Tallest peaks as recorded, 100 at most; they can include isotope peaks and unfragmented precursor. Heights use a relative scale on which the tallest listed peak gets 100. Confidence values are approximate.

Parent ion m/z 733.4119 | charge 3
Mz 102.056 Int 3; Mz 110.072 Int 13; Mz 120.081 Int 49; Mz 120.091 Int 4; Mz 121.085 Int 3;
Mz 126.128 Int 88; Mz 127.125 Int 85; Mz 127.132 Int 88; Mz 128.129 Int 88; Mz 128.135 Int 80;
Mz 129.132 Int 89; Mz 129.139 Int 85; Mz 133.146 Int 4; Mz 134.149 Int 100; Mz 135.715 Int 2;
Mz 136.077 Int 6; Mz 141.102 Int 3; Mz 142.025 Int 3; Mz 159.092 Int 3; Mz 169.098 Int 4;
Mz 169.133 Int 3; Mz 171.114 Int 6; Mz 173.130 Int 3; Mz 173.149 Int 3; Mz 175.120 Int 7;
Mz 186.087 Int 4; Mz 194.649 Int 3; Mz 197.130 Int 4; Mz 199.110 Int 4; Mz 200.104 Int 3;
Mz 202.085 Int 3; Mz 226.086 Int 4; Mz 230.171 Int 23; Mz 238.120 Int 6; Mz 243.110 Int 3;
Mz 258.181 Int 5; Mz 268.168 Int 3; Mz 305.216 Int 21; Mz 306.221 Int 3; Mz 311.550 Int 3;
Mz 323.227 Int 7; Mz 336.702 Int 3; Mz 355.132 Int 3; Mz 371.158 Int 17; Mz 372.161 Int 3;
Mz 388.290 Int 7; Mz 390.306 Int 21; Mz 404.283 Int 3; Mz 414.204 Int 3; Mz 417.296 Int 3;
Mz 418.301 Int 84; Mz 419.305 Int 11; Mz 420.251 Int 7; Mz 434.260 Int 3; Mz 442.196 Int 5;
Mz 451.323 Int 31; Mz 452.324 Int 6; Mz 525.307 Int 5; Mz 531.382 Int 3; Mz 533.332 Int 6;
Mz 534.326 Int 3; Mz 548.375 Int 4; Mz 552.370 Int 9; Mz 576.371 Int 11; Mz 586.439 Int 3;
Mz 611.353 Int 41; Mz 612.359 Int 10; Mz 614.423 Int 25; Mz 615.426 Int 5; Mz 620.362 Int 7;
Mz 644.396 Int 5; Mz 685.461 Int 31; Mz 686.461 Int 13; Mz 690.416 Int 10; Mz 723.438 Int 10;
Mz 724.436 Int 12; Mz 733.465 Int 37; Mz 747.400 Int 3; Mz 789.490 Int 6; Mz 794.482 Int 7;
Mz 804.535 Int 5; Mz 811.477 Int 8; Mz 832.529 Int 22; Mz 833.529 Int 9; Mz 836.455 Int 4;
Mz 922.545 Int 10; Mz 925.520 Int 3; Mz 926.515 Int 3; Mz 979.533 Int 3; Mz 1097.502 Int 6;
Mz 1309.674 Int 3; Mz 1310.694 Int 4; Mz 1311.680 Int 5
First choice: [TMTpro]-IPVAFPTGDANSLC[Carbamidomethyl]K[TMTpro] (confidence 99%)
Mods: a TMTpro tag on the N-terminus, carbamidomethylation on C14 and a TMTpro tag on K15
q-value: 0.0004
Species: Mus musculus
Order not shown by the fragments: P2-V3, P6-A10
Identified fragments:
imm(F): 120.08
imm(F) iso1: 121.09
tag reporter: 126.13
tag reporter: 127.13
tag reporter: 127.13
tag reporter: 128.13
tag reporter: 128.14
tag reporter: 129.13
tag reporter: 129.14
tag reporter: 133.15
tag reporter: 134.15
internal PV-CO: 169.13
internal VA: 171.11
internal AN: 186.09
internal PV: 197.13
internal PT: 199.11
internal NS: 202.09
internal PVA: 268.17
tag ion: 305.22
tag ion iso1: 306.22
internal PTGD: 371.16
internal PTGD iso1: 372.16
a1: 390.31
b1: 418.30
b1 iso1: 419.31
internal PTGDA: 442.20
y1: 451.32
y1 iso1: 452.32
y2: 611.35
y2 iso1: 612.36
b3: 614.42
b3 iso1: 615.43
b4: 685.46
b4 iso1: 686.46
y3: 724.44
a5: 804.54
y4: 811.48
b5: 832.53
b5 iso1: 833.53
y5: 925.52
y5 iso1: 926.52
y6-NH3: 979.53

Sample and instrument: Sampled organism(s): Mus musculus. Conditions of this sample: material: medial prefrontal cortex. Proteins were cut into peptides with trypsin. Spectra were acquired on Orbitrap Fusion Lumos.